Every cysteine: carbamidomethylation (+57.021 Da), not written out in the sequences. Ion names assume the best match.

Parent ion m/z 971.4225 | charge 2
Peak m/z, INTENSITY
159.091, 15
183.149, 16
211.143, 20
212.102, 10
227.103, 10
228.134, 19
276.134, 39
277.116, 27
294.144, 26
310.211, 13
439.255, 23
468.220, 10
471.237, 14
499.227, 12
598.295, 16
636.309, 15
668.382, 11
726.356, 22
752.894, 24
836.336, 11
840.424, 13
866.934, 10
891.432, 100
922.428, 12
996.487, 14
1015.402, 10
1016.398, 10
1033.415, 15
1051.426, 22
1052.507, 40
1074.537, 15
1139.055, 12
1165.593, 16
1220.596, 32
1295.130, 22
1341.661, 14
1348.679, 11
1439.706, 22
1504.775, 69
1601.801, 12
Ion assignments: y8+ 891.432, y2-H2O+ 276.134, y2-NH3+ 277.116, y2+ 294.144, b11+ 1051.426, internal-PGTGWV 598.295, immonium W 159.091, b11-H2O+ 1033.415, y5+ 636.309, internal-GWVQ 471.237, internal-PGTGW 499.227, b9+ 836.336
Peptide call: STGSSSSNQSQPGTGWVQF
How sure: 60%
Precursor neutral mass: 1940.830 Da

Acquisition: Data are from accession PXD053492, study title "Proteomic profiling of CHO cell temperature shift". The biological source of the sample is Cricetulus griseus. Conditions of this sample: strain: CHO-K1 (monoclonal antibody producing); material: cells; medium: SFM-II; treatment: 37 °C (no shift). enzyme=trypsin. Tandem mass spectra were obtained on Orbitrap Eclipse by means of HCD fragmentation.